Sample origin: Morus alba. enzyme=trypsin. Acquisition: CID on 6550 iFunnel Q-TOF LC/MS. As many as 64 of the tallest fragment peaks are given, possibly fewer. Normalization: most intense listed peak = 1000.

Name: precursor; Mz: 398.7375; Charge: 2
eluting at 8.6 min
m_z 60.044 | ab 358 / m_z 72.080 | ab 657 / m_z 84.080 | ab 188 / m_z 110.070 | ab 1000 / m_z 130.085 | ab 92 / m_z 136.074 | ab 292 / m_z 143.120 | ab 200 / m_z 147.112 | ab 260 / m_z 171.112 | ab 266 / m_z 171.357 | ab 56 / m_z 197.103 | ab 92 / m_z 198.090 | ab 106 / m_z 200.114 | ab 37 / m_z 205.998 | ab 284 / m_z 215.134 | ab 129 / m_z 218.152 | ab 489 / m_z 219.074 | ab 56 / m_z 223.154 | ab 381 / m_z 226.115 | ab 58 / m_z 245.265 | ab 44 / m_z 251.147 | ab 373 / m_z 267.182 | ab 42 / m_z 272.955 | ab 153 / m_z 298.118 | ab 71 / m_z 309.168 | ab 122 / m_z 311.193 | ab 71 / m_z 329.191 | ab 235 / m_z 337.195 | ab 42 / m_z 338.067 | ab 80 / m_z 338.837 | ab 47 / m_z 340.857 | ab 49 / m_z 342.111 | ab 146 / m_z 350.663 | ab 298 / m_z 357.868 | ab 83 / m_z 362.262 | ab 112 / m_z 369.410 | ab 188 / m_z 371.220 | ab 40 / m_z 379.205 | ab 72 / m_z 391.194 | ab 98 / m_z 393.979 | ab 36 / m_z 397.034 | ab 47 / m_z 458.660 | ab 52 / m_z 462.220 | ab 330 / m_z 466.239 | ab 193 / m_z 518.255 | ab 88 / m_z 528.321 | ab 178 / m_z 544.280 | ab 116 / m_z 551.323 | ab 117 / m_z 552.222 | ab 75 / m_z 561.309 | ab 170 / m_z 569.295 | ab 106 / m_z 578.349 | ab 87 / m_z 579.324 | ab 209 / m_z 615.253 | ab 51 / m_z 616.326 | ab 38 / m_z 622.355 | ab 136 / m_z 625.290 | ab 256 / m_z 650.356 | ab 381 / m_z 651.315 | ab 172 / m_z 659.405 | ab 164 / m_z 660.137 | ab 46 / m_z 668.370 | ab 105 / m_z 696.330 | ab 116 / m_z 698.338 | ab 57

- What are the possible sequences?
  HLQSIAK (confidence 98%)

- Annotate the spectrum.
  60.04	immonium S
84.08	immonium K-NH3
110.07	immonium H
130.09	y(1)-NH3
147.11	y(1)
218.15	y(2)
223.15	a(2)
251.15	b(2)
379.21	b(3)
466.24	b(4)
528.32	y(5)-H2O
561.31	b(5)-H2O
579.32	b(5)
650.36	b(6)
659.41	y(6)

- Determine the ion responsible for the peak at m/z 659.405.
  Ion y(6) is the peak at m/z 659.405: the last 6 residues (LQSIAK), charge 1+.

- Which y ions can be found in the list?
  y1, y2 and y6.

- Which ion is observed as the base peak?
  That's immonium H at m/z 110.070, in other words the immonium ion of histidine.

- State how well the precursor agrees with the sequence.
  Theory gives m/z 398.7374; the error is then +0.2 ppm.